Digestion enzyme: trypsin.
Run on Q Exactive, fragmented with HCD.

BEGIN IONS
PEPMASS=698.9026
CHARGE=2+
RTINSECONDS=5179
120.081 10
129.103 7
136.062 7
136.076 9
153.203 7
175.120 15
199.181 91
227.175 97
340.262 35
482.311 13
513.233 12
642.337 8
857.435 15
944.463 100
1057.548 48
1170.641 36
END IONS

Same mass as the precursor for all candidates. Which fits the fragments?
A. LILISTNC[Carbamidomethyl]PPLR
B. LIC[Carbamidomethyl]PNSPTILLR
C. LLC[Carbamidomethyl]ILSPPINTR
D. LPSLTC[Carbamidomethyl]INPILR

A - LILISTNC[Carbamidomethyl]PPLR. b and y ions matched in the spectrum: 9 for A, 3 for B, 3 for C and 1 for D.

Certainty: confident
Explained peaks: [(175.120, "y1"), (199.181, "a2"), (227.175, "b2"), (340.262, "b3"), (482.311, "y4"), (642.337, "y5"), (857.435, "y7"), (944.463, "y8"), (1057.548, "y9"), (1170.641, "y10")]